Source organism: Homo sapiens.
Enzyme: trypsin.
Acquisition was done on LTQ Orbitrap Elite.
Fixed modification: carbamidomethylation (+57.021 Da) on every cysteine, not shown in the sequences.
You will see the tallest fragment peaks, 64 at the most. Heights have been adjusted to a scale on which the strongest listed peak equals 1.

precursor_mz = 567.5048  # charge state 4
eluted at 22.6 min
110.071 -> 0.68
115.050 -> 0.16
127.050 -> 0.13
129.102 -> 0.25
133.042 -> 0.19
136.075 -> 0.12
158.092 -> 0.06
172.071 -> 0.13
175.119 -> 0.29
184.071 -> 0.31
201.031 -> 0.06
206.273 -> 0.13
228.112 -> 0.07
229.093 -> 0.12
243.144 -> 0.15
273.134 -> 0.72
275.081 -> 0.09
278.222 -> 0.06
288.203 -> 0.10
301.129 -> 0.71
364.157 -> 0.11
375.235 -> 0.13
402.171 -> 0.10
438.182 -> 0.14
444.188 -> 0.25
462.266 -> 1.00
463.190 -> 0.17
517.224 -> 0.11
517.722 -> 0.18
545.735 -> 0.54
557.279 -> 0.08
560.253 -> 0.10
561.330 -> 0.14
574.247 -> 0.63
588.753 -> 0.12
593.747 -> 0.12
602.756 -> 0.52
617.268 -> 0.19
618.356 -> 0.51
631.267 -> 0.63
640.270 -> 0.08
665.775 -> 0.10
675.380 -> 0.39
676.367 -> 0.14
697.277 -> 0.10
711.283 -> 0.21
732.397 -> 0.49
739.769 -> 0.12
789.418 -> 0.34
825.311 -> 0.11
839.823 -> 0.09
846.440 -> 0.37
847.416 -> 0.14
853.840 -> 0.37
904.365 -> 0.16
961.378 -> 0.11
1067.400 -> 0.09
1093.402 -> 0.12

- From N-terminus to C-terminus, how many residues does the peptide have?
  It has 26 residues.

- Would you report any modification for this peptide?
  No modifications to list.

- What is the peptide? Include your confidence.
  HYSSSRSGGGGGGGGCGGGGGVSSLR
P(correct): 0.99
Next best: none found

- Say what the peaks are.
  462.27 → y_4
273.13 → a_2
301.13 → b_2
110.07 → imm H
574.25 → b_13++
631.27 → b_15++
545.74 → b_12++
602.76 → b_14++
618.36 → y_6
732.40 → y_8
675.38 → y_7
846.44 → y_10
853.84 → b_21++
789.42 → y_9
175.12 → y_1
711.28 → b_16++
133.04 → imm C(cam)
115.05 → internal GG
561.33 → y_5
375.24 → y_3
172.07 → internal GGG
136.08 → imm Y
593.75 → b_14-H2O++
229.09 → b_4-H2O++
517.22 → b_11++
364.16 → b_12+++
288.20 → y_2
402.17 → b_14+++
275.08 → internal GGC
158.09 → y_1-NH3

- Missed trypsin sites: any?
  Missed cleavages: 1; C-terminal to R6.

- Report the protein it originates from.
  Keratin, type I cytoskeletal 10 (KRT10, P13645), residues 10 to 35.

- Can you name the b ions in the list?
  b2, b11, b12, b13, b14, b15, b16 and b21.

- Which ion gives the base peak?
  m/z 462.266 is due to y_4, that is, the last 4 residues (SSLR), charge 1+.